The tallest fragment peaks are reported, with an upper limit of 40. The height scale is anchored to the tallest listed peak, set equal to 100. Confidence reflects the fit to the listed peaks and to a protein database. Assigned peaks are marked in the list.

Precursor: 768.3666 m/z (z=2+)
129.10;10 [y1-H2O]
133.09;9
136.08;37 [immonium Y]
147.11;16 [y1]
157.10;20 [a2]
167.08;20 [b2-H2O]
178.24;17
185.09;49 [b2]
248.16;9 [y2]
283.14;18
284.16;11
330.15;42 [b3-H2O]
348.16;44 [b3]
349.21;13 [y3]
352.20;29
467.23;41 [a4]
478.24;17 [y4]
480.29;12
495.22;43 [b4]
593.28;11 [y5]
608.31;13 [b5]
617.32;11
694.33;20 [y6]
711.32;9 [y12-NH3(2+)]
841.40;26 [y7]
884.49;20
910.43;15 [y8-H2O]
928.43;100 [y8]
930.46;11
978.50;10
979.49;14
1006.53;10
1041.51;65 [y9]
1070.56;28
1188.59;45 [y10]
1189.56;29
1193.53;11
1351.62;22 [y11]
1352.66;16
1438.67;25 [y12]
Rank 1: PSYFISFTDETTK, 99%
PTMs: none
Formula: C71H102N14O24
Calculated mass: 1534.7191 Da
Mass error: -0.3 ppm
Share of listed intensity explained: 74%
Backbone bonds with an ion: 12 of 12
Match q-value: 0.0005
Peptide ends: one end was not made by the enzyme
Order taken from the database: none

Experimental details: Yeast (Saccharomyces cerevisiae) strains expressing HA-tagged Tom40 or a Tom40-18 variant were compared with a pdr5-deletion strain carrying the empty p426-ADH vector, four replicates each. The design likely probes proteins associated with the mitochondrial outer membrane translocase Tom40. Conditions of this sample: organism: Saccharomyces cerevisiae. The digestion used trypsin. The method of fragmentation was HCD.